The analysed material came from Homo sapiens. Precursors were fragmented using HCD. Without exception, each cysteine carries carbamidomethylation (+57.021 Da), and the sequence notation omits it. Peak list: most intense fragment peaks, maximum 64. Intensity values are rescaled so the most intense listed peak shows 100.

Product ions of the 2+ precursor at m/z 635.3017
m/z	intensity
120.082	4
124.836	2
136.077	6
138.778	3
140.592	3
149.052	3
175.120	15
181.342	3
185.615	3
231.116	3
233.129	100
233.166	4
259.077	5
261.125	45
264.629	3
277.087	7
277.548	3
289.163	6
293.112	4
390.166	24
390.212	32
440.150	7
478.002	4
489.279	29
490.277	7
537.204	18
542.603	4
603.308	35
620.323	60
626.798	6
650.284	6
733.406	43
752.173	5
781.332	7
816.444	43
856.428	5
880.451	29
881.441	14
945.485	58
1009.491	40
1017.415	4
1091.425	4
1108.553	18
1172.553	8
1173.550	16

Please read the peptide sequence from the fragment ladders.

The precursor ion (m/z 635.3017, charge 2+) has a neutral mass of 1268.589 Da.

y ions read from the C-terminal end; the starting point is water plus a proton (19.018):
y1 175.120: +156.102 = R
y2 289.163: +114.043 = N
y3 390.212: +101.049 = T
y4 489.279: +99.067 = V
y5 620.323: +131.044 = M
y6 733.406: +113.083 = L/I
y7 880.451: +147.045 = M(+15.99)
y8 1009.491: +129.040 = E
y9 1172.553: +163.062 = Y
Going from the last y ion to the whole peptide (MH+): 97.04 = P

The b ladder begins at 1.007 (a proton) and is read from the N-terminus:
b2 261.125: +260.118 = a gap (could be L/I + M(+15.99), or P + Y, in either order)
b3 390.166: +129.041 = E
b4 537.204: +147.038 = M(+15.99)
b5 650.284: +113.080 = L/I
b6 781.332: +131.048 = M

The peptide in the match is PYEM(ox)LMVTNR, at 1268.589 Da by calculation. The steps do not tell L from I, so the letters chosen there are not shown by the ladders.

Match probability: 90%
Fragment matches:
- immonium Y, 136.077
- y(1), 175.120
- int(MV), 231.116
- a(2), 233.129
- int(EM(ox)-H2O), 259.077
- b(2), 261.125
- int(EM(ox)), 277.087
- y(2), 289.163
- int(YE), 293.112
- b(3), 390.166
- y(3), 390.212
- int(YEM(ox)), 440.150
- y(4), 489.279
- b(4), 537.204
- precursor-CH4SO++, 603.308
- y(5), 620.323
- precursor-NH3++, 626.798
- b(5), 650.284
- y(6), 733.406
- b(6), 781.332
- y(7)-CH4SO, 816.444
- y(7), 880.451
- y(8)-CH4SO, 945.485
- y(8), 1009.491
- y(9)-CH4SO, 1108.553
- y(9), 1172.553